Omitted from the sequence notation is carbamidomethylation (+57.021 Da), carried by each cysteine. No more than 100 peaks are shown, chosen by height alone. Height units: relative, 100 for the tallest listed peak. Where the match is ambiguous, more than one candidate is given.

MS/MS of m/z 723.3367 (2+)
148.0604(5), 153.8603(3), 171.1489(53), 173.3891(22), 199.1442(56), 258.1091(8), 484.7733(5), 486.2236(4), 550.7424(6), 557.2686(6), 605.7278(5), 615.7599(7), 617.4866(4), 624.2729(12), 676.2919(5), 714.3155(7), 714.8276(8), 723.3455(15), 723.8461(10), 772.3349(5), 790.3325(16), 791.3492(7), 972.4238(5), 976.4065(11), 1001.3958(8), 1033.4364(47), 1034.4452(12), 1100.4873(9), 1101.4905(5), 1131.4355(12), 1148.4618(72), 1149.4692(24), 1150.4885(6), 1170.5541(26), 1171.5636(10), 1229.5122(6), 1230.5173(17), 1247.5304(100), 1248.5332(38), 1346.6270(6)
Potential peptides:
#1 VVVDGWNRDEQE: almost certain, 99%
Elemental formula: C61H92N18O23 | Theoretical neutral mass: 1444.6583 Da | Precursor error: +0.4 ppm | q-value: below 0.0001 | Source protein: Phage-like baseplate assembly protein (FEAC_27600, A0A0D8FQF9) | Species: Ferrimicrobium acidiphilum | Peptide ends: one end was not made by the enzyme | Residues whose order the peaks leave open: R8-E10
What each peak is:
148.0604: y1 +E
676.2919: y5
790.3325: y6 +N
976.4065: y7 +W
1033.4364: y8 +G
1148.4618: y9 +D
1247.5304: y10 +V
624.2729: y10^2+
199.1442: b2 +VV
1170.5541: b10
258.1091: y2-H2O
1131.4355: y9-NH3
1229.5122: y10-H2O
615.7599: y10-NH3^2+
171.1489: a2
714.8276: p-NH3^2+
1034.4452: y8 13C
1149.4692: y9 13C
1171.5636: b10 13C
1248.5332: y10 13C

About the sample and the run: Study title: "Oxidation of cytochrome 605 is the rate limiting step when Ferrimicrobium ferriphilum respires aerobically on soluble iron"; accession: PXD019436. Sample source (organism): Ferrimicrobium acidiphilum DSM 19497. Experimental condition: run type: fraction series; strain: DSM 19497; material: cells; fraction: basic reverse phase fraction 05. Digestion protease: trypsin. Which instrument and fragmentation? Orbitrap Fusion and HCD.